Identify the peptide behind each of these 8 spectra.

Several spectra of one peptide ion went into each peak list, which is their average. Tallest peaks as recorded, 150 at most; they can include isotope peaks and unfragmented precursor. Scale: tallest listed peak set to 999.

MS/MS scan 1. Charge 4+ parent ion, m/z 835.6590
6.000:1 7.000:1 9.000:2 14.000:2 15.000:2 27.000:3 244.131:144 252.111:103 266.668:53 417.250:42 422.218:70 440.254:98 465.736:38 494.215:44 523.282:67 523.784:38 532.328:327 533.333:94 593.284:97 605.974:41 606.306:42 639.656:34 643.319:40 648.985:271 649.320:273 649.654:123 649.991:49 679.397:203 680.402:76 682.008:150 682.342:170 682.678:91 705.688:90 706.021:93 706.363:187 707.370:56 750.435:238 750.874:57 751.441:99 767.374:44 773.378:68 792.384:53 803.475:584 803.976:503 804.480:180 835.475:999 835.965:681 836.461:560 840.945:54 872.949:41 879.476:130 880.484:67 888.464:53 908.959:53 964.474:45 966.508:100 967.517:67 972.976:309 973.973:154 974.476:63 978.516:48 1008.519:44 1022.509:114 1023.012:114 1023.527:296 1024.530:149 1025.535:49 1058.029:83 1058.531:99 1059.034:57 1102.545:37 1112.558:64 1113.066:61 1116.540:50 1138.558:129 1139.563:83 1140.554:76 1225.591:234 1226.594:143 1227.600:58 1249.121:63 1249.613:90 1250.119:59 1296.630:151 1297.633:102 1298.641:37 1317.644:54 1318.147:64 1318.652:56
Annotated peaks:
| m/z | ion |
|---|---|
| 252.111 | b2 |
| 266.668 | y4 2+ |
| 422.218 | b8 2+ |
| 465.736 | b9 2+ |
| 494.215 | b5 |
| 532.328 | y4 |
| 533.333 | y4 M+1 |
| 593.284 | b6 |
| 605.974 | b17 3+ |
| 606.306 | b17 3+ M+1 |
| 648.985 | b18 3+ |
| 649.320 | b18 3+ M+1 |
| 649.654 | b18 3+ M+2 |
| 649.991 | b18 3+ M+3 |
| 679.397 | y5 |
| 680.402 | y5 M+1 |
| 682.008 | b19 3+ |
| 682.342 | b19 3+ M+1 |
| 682.678 | b19 3+ M+2 |
| 705.688 | b20 3+ |
| 706.021 | b20 3+ M+1 |
| 706.363 | b7 |
| 707.370 | b7 M+1 |
| 750.435 | y6 |
| 750.874 | b14 2+ |
| 751.441 | y6 M+1 |
| 879.476 | y7 |
| 880.484 | y7 M+1 |
| 964.474 | b18-NH3 2+ |
| 966.508 | y8 |
| 967.517 | y8 M+1 |
| 972.976 | b18 2+ |
| 1022.509 | b19 2+ |
| 1023.012 | b19 2+ M+1 |
| 1023.527 | y9 |
| 1024.530 | y9 M+1 |
| 1025.535 | y9 M+2 |
| 1058.029 | b20 2+ |
| 1058.531 | b20 2+ M+1 |
| 1059.034 | b20 2+ M+2 |
| 1112.558 | y20 2+ |
| 1113.066 | y20 2+ M+1 |
| 1116.540 | b11 |
| 1138.558 | y10 |
| 1139.563 | y10 M+1 |
| 1140.554 | y10 M+2 |
| 1225.591 | y11 |
| 1226.594 | y11 M+1 |
| 1227.600 | y11 M+2 |
| 1249.121 | y23 2+ |
| 1249.613 | y23 2+ M+1 |
| 1250.119 | y23 2+ M+2 |
| 1296.630 | y12 |
| 1297.633 | y12 M+1 |
| 1298.641 | y12 M+2 |
| 1317.644 | y24 2+ |
| 1318.147 | y24 2+ M+1 |
| 1318.652 | y24 2+ M+2 |
Sequence: HNGGQVIHSADERVPFAEVASDGSEAFPFLR - 0.99

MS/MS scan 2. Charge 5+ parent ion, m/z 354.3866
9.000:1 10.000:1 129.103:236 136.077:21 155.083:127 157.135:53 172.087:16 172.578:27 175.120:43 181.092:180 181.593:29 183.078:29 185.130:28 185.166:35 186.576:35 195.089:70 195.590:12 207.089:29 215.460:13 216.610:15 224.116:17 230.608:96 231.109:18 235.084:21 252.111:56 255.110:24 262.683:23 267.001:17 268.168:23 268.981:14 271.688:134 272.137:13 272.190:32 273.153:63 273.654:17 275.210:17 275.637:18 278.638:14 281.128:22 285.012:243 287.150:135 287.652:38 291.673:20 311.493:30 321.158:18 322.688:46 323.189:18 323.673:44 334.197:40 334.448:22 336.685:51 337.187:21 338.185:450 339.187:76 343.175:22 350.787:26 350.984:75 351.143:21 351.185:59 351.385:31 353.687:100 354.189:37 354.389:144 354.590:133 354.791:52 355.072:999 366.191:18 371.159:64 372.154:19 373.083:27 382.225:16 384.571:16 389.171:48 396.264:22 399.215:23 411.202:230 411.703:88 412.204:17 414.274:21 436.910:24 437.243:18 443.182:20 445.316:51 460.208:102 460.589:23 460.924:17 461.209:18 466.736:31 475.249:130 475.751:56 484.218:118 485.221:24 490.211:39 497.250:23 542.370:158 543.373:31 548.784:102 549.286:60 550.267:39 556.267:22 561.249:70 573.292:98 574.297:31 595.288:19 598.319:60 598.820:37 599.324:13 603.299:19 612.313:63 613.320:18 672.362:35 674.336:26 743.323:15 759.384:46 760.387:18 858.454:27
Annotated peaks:
| m/z | ion |
|---|---|
| 136.077 | imm. Y |
| 157.135 | int AL-CO |
| 175.120 | y1 |
| 185.130 | int AL |
| 186.576 | b3-NH3 2+ |
| 195.089 | b3 2+ |
| 195.590 | b3 2+ M+1 |
| 224.116 | a2 |
| 230.608 | b4 2+ |
| 231.109 | b4 2+ M+1 |
| 235.084 | b2-NH3 |
| 252.111 | b2 |
| 272.137 | int DR |
| 275.637 | y4 2+ |
| 278.638 | b5-NH3 2+ |
| 287.150 | b5 2+ |
| 287.652 | b5 2+ M+1 |
| 321.158 | y2-NH3 |
| 336.685 | b6 2+ |
| 337.187 | b6 2+ M+1 |
| 338.185 | y2 |
| 339.187 | y2 M+1 |
| 350.787 | precursor-H2O 5+ |
| 350.984 | precursor-NH3 5+ |
| 351.185 | precursor-NH3 5+ M+1 |
| 351.385 | precursor-NH3 5+ M+2 |
| 354.389 | precursor 5+ |
| 354.590 | precursor 5+ M+1 |
| 354.791 | precursor 5+ M+2 |
| 366.191 | y8 3+ |
| 371.159 | b3-H2O |
| 389.171 | b3 |
| 399.215 | y9 3+ |
| 411.202 | y6 2+ |
| 411.703 | y6 2+ M+1 |
| 412.204 | y6 2+ M+2 |
| 436.910 | y10 3+ |
| 437.243 | y10 3+ M+1 |
| 443.182 | b4-NH3 |
| 460.208 | b4 |
| 460.589 | y11 3+ |
| 460.924 | y11 3+ M+1 |
| 461.209 | b4 M+1 |
| 466.736 | y7-NH3 2+ |
| 475.249 | y7 2+ |
| 475.751 | y7 2+ M+1 |
| 484.218 | int DRPD |
| 485.221 | int DRPD M+1 |
| 548.784 | y8 2+ |
| 549.286 | y8 2+ M+1 |
| 550.267 | y4 |
| 556.267 | b5-NH3 |
| 573.292 | b5 |
| 574.297 | b5 M+1 |
| 598.319 | y9 2+ |
| 598.820 | y9 2+ M+1 |
| 599.324 | y9 2+ M+2 |
| 672.362 | b6 |
Sequence: HNHALVFKDRPDYR - 0.99

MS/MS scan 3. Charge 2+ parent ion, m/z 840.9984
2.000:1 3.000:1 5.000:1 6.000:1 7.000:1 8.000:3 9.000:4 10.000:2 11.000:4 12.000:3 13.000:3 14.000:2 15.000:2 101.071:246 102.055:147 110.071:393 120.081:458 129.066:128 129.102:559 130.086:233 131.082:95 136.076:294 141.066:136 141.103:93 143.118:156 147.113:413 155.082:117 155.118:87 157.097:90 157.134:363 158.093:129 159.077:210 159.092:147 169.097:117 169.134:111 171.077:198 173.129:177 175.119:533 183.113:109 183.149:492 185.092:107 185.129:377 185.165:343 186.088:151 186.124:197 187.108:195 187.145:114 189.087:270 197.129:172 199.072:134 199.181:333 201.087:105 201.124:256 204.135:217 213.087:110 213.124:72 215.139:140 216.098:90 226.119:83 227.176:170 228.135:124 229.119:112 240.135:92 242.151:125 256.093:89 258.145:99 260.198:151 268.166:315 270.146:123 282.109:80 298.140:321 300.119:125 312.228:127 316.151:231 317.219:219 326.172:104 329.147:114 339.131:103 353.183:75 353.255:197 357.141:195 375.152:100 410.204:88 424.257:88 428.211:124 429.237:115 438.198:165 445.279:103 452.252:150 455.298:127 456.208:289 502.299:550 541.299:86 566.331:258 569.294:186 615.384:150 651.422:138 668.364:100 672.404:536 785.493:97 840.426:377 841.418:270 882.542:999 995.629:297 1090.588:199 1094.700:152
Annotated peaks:
| m/z | ion |
|---|---|
| 101.071 | imm. Q |
| 129.102 | y1-H2O |
| 130.086 | y1-NH3 |
| 131.082 | a2 |
| 141.066 | b2-H2O |
| 147.113 | y1 |
| 159.077 | b2 |
| 186.124 | y2-H2O |
| 187.108 | y2-NH3 |
| 204.135 | y2 |
| 228.135 | int GIG |
| 256.093 | b3-H2O |
| 268.166 | int PIG |
| 298.140 | int N[+0.9840]TV-H2O |
| 312.228 | int VIV |
| 316.151 | int N[+0.9840]TV |
| 317.219 | y3 |
| 357.141 | b4-H2O |
| 375.152 | b4 |
| 429.237 | int N[+0.9840]TVI |
| 445.279 | y4 |
| 456.208 | b5-H2O |
| 502.299 | y5 |
| 566.331 | int PIGIGQ |
| 569.294 | b6-H2O |
| 615.384 | y6 |
| 668.364 | b7-H2O |
| 672.404 | y7 |
| 785.493 | y8 |
| 882.542 | y9 |
| 995.629 | y10 |
| 1094.700 | y11 |
Sequence: GTN[+0.9840]TVIVLPIGIGQLGK - 0.99

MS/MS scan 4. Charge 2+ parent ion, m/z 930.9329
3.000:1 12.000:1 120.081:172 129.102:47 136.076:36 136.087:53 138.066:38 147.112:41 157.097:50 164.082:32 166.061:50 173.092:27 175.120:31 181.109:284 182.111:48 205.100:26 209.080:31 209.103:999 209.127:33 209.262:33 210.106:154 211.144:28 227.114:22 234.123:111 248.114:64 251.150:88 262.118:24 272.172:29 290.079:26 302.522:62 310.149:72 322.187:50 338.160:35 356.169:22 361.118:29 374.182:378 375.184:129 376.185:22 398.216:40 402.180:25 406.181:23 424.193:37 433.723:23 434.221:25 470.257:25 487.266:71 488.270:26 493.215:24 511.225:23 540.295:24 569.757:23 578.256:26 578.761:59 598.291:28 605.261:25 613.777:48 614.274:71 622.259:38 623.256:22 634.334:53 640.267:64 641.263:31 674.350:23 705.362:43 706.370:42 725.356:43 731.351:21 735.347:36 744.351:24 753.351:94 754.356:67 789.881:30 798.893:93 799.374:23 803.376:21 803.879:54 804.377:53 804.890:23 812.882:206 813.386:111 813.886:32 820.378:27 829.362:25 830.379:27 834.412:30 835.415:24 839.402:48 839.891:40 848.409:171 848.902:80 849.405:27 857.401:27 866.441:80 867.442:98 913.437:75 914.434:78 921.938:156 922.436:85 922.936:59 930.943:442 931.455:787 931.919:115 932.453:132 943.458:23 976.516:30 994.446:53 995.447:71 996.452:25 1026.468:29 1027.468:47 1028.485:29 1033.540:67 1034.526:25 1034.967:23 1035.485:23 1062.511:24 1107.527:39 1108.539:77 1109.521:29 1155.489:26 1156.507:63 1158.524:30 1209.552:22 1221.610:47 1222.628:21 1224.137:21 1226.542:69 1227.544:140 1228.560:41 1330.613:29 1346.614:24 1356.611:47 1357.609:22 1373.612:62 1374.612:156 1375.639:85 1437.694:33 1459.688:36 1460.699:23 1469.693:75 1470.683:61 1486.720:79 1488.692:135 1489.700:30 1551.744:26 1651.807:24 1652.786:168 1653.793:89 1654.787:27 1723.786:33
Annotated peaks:
| m/z | ion |
|---|---|
| 120.081 | imm. F |
| 173.092 | int AT |
| 181.109 | a2 |
| 182.111 | a2 M+1 |
| 209.103 | b2 |
| 210.106 | b2 M+1 |
| 251.150 | int LH |
| 290.079 | int C[+57.0215]E |
| 310.149 | b3 |
| 322.187 | int LHA |
| 356.169 | y3-H2O |
| 361.118 | int C[+57.0215]EA |
| 374.182 | y3 |
| 375.184 | y3 M+1 |
| 376.185 | y3 M+2 |
| 398.216 | int FLH |
| 434.221 | b8 2+ |
| 487.266 | y4 |
| 488.270 | y4 M+1 |
| 569.757 | b10-H2O 2+ |
| 578.761 | b10 2+ |
| 605.261 | b11-H2O 2+ |
| 614.274 | b11 2+ |
| 634.334 | y5 |
| 641.263 | b6 |
| 705.362 | y6 |
| 735.347 | b13-H2O 2+ |
| 744.351 | b13 2+ |
| 803.879 | b14-H2O 2+ |
| 804.377 | b14-H2O 2+ M+1 |
| 804.890 | b14-H2O 2+ M+2 |
| 812.882 | b14 2+ |
| 813.386 | b14 2+ M+1 |
| 813.886 | b14 2+ M+2 |
| 834.412 | y7 |
| 835.415 | y7 M+1 |
| 839.402 | b15-H2O 2+ |
| 839.891 | b15-NH3 2+ |
| 848.409 | b15 2+ |
| 848.902 | b15 2+ M+1 |
| 849.405 | b15 2+ M+2 |
| 867.442 | b8 |
| 921.938 | precursor-H2O 2+ |
| 922.436 | precursor-H2O 2+ M+1 |
| 922.936 | precursor-H2O 2+ M+2 |
| 930.943 | precursor 2+ |
| 931.455 | precursor 2+ M+1 |
| 994.446 | y8 |
| 1027.468 | b9 |
| 1028.485 | b9 M+1 |
| 1107.527 | y9 |
| 1156.507 | b10 |
| 1209.552 | b11-H2O |
| 1227.544 | b11 |
| 1228.560 | b11 M+1 |
| 1346.614 | a12 |
| 1356.611 | b12-H2O |
| 1357.609 | b12-H2O M+1 |
| 1374.612 | b12 |
| 1469.693 | b13-H2O |
| 1470.683 | b13-H2O M+1 |
| 1551.744 | y13 |
| 1652.786 | y14 |
| 1653.793 | y14 M+1 |
| 1654.787 | y14 M+2 |
| 1723.786 | y15 |
Sequence: HATN[+0.9840]SELLC[+57.0215]EAFLHAF - 0.99

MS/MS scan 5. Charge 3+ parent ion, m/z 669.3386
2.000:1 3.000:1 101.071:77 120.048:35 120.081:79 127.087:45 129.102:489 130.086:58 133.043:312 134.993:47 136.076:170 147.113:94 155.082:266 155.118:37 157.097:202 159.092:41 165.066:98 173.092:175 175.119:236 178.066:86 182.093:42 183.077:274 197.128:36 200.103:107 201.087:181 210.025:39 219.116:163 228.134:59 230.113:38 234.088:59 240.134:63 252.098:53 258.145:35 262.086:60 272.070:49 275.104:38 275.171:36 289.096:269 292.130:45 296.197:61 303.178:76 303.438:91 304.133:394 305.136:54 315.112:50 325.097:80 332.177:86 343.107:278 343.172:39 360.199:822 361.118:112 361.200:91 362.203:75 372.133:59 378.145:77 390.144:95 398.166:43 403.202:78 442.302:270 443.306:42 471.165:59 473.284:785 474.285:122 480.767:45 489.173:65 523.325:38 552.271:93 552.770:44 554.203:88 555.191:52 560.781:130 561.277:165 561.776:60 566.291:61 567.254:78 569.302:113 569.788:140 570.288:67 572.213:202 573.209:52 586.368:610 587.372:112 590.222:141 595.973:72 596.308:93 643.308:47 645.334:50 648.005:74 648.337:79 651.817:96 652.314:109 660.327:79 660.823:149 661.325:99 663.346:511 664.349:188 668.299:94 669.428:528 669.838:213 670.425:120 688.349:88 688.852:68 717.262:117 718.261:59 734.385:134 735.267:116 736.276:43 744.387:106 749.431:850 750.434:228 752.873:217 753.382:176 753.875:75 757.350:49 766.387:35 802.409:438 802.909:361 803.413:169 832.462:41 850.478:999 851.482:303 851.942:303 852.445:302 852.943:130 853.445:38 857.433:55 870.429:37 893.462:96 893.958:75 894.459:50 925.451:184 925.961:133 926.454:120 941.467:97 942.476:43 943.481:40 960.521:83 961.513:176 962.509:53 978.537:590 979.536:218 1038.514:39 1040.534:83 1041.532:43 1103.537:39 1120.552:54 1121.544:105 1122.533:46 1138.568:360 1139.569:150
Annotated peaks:
| m/z | ion |
|---|---|
| 101.071 | imm. Q |
| 120.081 | imm. F |
| 129.102 | a2 |
| 130.086 | y1-NH3 |
| 147.113 | y1 |
| 157.097 | b2 |
| 173.092 | y3-NH3 2+ |
| 240.134 | b3-CH4SO |
| 258.145 | y2-NH3 |
| 275.171 | y2 |
| 292.130 | int GFS |
| 304.133 | b3 |
| 305.136 | b3 M+1 |
| 332.177 | y6 2+ |
| 403.202 | b4 |
| 566.291 | y5 |
| 645.334 | y6-H2O |
| 648.005 | precursor-CH4SO 3+ |
| 648.337 | precursor-CH4SO 3+ M+1 |
| 663.346 | y6 |
| 664.349 | y6 M+1 |
| 688.349 | y12 2+ |
| 688.852 | y12 2+ M+1 |
| 734.385 | y7 |
| 752.873 | y13 2+ |
| 753.382 | y13 2+ M+1 |
| 753.875 | y13 2+ M+2 |
| 802.409 | y14 2+ |
| 802.909 | y14 2+ M+1 |
| 803.413 | y14 2+ M+2 |
| 851.942 | y15 2+ |
| 852.445 | y15 2+ M+1 |
| 852.943 | y15 2+ M+2 |
| 853.445 | y15 2+ M+3 |
| 893.462 | y16-CH4SO 2+ |
| 893.958 | y16-CH4SO 2+ M+1 |
| 894.459 | y16-CH4SO 2+ M+2 |
| 925.451 | y16 2+ |
| 925.961 | y16 2+ M+1 |
| 926.454 | y16 2+ M+2 |
| 961.513 | y9 |
| 962.509 | y9 M+1 |
Sequence: GVM[+15.9949]VVEERENIAPGFSQK - 0.99

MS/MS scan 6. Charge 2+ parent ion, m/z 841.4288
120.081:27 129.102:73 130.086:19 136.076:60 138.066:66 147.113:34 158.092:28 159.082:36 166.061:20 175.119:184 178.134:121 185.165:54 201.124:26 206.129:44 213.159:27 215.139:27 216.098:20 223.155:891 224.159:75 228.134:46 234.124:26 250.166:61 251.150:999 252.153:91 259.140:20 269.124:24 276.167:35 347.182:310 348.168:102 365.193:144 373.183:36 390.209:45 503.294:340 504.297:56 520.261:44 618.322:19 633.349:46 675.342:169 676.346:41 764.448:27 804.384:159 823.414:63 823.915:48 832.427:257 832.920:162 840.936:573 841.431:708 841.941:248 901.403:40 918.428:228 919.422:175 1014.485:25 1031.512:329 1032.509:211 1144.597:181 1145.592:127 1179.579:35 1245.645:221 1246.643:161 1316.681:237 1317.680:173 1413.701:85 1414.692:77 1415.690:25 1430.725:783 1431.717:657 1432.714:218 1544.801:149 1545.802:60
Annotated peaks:
| m/z | ion |
|---|---|
| 158.092 | y1-NH3 |
| 175.119 | y1 |
| 215.139 | int TI |
| 216.098 | int NT |
| 223.155 | a2 |
| 224.159 | a2 M+1 |
| 228.134 | int IN |
| 251.150 | b2 |
| 252.153 | b2 M+1 |
| 259.140 | y2-NH3 |
| 276.167 | y2 |
| 348.168 | b3-H2O |
| 373.183 | y3-NH3 |
| 390.209 | y3 |
| 503.294 | y4 |
| 504.297 | y4 M+1 |
| 618.322 | y5 |
| 675.342 | y6 |
| 676.346 | y6 M+1 |
| 804.384 | y7 |
| 832.427 | precursor-H2O 2+ |
| 832.920 | precursor-H2O 2+ M+1 |
| 841.431 | precursor 2+ |
| 841.941 | precursor 2+ M+1 |
| 901.403 | y8-NH3 |
| 918.428 | y8 |
| 919.422 | y8 M+1 |
| 1014.485 | y9-NH3 |
| 1031.512 | y9 |
| 1032.509 | y9 M+1 |
| 1144.597 | y10 |
| 1145.592 | y10 M+1 |
| 1245.645 | y11 |
| 1246.643 | y11 M+1 |
| 1316.681 | y12 |
| 1317.680 | y12 M+1 |
| 1413.701 | y13-H2O |
| 1414.692 | y13-H2O M+1 |
| 1415.690 | y13-H2O M+2 |
| 1544.801 | y14 |
| 1545.802 | y14 M+1 |
Sequence: HLN[+0.9840]ATIINEGDINTR - 0.99

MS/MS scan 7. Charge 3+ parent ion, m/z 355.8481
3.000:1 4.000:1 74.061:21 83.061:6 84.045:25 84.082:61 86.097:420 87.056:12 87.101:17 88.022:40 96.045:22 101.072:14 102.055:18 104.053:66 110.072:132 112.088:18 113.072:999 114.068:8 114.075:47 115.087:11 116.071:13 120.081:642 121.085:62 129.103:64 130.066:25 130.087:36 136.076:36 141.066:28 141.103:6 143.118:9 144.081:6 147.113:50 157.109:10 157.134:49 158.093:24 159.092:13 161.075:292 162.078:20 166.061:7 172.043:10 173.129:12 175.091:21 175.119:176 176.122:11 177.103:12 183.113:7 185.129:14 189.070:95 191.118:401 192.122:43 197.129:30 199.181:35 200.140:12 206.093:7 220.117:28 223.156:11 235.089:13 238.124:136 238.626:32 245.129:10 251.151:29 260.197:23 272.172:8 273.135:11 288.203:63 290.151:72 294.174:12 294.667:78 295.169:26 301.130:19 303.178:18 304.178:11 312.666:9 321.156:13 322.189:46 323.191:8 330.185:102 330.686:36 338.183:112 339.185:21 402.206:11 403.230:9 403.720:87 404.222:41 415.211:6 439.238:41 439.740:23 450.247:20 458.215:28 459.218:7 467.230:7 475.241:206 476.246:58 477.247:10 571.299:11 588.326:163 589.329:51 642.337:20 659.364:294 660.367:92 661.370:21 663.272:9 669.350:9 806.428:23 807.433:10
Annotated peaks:
| m/z | ion |
|---|---|
| 86.097 | imm. L/I |
| 87.101 | imm. L/I M+1 |
| 104.053 | imm. M |
| 110.072 | imm. H |
| 112.088 | imm. R-NH3 |
| 120.081 | imm. F |
| 121.085 | imm. F M+1 |
| 136.076 | imm. Y |
| 157.109 | y1-H2O |
| 157.134 | int AL-CO |
| 158.093 | y1-NH3 |
| 161.075 | a2 |
| 162.078 | a2 M+1 |
| 175.119 | y1 |
| 176.122 | y1 M+1 |
| 185.129 | int AL |
| 189.070 | b2 |
| 223.156 | int LH-CO |
| 238.124 | y3 2+ |
| 238.626 | y3 2+ M+1 |
| 251.151 | int LH |
| 273.135 | int HY-CO |
| 290.151 | int AFA |
| 294.667 | y4 2+ |
| 295.169 | y4 2+ M+1 |
| 301.130 | int HY |
| 321.156 | y2-NH3 |
| 322.189 | int ALH |
| 323.191 | int ALH M+1 |
| 330.185 | y5 2+ |
| 330.686 | y5 2+ M+1 |
| 338.183 | y2 |
| 339.185 | y2 M+1 |
| 403.230 | int AFAL |
| 403.720 | y6 2+ |
| 404.222 | y6 2+ M+1 |
| 439.238 | y7 2+ |
| 439.740 | y7 2+ M+1 |
| 458.215 | y3-NH3 |
| 459.218 | y3-NH3 M+1 |
| 475.241 | y3 |
| 476.246 | y3 M+1 |
| 477.247 | y3 M+2 |
| 571.299 | y4-NH3 |
| 588.326 | y4 |
| 589.329 | y4 M+1 |
| 642.337 | y5-NH3 |
| 659.364 | y5 |
| 660.367 | y5 M+1 |
| 661.370 | y5 M+2 |
| 806.428 | y6 |
| 807.433 | y6 M+1 |
Sequence: GMAFALHYR - 0.99

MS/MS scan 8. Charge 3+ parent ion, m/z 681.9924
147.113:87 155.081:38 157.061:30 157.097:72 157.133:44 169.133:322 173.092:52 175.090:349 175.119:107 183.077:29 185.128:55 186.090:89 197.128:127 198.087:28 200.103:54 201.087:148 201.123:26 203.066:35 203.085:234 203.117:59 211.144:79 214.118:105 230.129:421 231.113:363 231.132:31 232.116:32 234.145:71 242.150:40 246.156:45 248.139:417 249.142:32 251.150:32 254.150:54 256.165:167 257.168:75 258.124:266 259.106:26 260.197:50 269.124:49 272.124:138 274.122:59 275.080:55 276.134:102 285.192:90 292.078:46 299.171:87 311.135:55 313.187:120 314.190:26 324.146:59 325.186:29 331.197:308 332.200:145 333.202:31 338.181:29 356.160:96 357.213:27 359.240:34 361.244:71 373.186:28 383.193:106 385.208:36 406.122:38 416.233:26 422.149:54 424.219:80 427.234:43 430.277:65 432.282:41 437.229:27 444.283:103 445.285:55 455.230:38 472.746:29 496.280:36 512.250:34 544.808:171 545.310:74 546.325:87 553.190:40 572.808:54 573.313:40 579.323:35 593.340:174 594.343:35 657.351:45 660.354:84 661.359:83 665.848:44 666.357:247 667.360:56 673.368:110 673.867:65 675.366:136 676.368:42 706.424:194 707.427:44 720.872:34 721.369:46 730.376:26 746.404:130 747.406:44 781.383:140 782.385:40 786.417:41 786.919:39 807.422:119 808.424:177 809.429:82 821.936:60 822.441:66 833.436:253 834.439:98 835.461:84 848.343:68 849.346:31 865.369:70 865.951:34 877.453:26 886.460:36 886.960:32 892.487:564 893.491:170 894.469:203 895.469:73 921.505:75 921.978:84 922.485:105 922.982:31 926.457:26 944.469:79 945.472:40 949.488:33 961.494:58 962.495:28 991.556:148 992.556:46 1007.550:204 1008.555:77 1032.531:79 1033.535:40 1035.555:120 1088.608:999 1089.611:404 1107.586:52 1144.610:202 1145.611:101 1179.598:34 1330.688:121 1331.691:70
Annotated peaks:
| m/z | ion |
|---|---|
| 147.113 | y1 |
| 157.097 | b2 |
| 214.118 | b3 |
| 260.197 | y2 |
| 285.192 | a4 |
| 313.187 | b4 |
| 314.190 | b4 M+1 |
| 361.244 | y3 |
| 432.282 | y4 |
| 546.325 | y5 |
| 657.351 | y6-H2O |
| 675.366 | y6 |
| 676.368 | y6 M+1 |
| 746.404 | y7 |
| 747.406 | y7 M+1 |
| 833.436 | y8 |
| 834.439 | y8 M+1 |
| 848.343 | b8-NH3 |
| 849.346 | b8-NH3 M+1 |
| 865.369 | b8 |
| 961.494 | y9 |
| 962.495 | y9 M+1 |
| 1032.531 | y10 |
| 1033.535 | y10 M+1 |
| 1179.598 | y11 |
Sequence: GVGVMC[+57.0215]NFFAQSAENATLK - 0.90

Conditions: The sample comes from Escherichia coli. Frag. method: HCD.